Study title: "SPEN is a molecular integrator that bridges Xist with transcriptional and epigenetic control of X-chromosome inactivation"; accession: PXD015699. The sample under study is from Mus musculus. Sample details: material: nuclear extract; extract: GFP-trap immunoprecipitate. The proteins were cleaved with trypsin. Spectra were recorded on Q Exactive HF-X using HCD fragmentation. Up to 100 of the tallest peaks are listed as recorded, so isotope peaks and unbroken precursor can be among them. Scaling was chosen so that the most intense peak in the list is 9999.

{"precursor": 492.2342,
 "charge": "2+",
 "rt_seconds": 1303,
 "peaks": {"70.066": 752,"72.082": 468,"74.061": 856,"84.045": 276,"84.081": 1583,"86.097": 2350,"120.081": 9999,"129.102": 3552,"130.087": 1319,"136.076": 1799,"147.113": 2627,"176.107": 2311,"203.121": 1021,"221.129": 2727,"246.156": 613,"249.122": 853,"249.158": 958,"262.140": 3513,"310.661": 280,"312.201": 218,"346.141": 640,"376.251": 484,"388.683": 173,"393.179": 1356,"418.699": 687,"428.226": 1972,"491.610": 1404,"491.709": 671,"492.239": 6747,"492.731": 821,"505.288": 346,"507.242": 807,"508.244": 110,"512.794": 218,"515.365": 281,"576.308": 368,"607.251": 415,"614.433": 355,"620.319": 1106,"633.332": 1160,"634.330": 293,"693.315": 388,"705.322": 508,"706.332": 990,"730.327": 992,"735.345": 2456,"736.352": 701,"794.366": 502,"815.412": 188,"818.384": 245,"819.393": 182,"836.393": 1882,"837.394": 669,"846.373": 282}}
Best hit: FTDDRVCK
Posterior probability: 99%
Competing matches: none
Mods: none
Formula: C41H66N12O14S
Precursor mass error: -0.4 ppm
Backbone bonds with an ion: 5 of 7
Organism: Mus musculus
Order not shown by the fragments: R5-C7
Ions assigned:
imm. V 72.082
imm. T 74.061
imm. K-NH3 84.081
imm. F 120.081
y(1)-H2O 129.102
y(1)-NH3 130.087
y(1) 147.113
a(2) 221.129
b(2) 249.122
y(5)^2 310.661
b(3)-H2O 346.141
y(7)^2 418.699
y(4) 505.288
y(5) 620.319
y(6) 735.345
y(6) isotope 736.352
y(7)-H2O 818.384
y(7)-H2O isotope 819.393
y(7) 836.393
y(7) isotope 837.394